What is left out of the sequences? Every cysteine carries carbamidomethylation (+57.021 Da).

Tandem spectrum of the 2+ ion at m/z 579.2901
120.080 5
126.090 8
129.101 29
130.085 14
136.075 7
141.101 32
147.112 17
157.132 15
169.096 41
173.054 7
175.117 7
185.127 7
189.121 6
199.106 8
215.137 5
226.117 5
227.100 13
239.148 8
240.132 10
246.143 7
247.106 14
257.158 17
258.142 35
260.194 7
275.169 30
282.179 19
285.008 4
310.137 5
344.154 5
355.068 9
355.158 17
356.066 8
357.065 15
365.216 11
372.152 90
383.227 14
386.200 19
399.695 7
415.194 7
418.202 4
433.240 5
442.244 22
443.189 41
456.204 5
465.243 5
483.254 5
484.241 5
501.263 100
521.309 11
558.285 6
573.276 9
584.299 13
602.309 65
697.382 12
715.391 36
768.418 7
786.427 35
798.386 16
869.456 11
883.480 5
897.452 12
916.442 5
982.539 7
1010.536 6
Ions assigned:
  129.10 y1-H2O
  130.09 y1-NH3
  136.08 Imm-Y
  141.10 int. PA-CO
  147.11 y1
  157.13 int. AL-CO
  169.10 int. PA
  185.13 int. AL
  199.11 int. TP
  215.14 int. LT
  227.10 int. PE
  247.11 a2
  257.16 y2-H2O
  258.14 y2-NH3
  275.17 y2
  282.18 int. PAL
  344.15 a3
  355.16 int. PEQ
  372.15 b3
  383.23 int. PALT
  386.20 y3-H2O
  415.19 a4
  433.24 y8-H2O++
  442.24 y8++
  443.19 b4
  456.20 int. TPEQ
  483.25 y4-H2O
  484.24 y4-NH3
  501.26 y4
  584.30 y5-H2O
  602.31 y5
  697.38 y6-H2O
  715.39 y6
  768.42 y7-H2O
  786.43 y7
  883.48 y8
Sequences that fit:
* [-17.0265]-QYPALTPEQK - almost certain, 99%
Formula: C53H80N12O17
Calculated monoisotopic mass: 1156.5764 Da
Error: -9.3 ppm
Bond coverage: 7 of 9
Protein match: Fructose-bisphosphate aldolase A (ALDOA, P04075)
Residues: 4-13
Taxon: Homo sapiens
Observed mass: 1156.566 Da
Order not shown by the fragments: Q1-Y2, P7-E8

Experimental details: This sample is of Homo sapiens origin. Fragmentation type: HCD.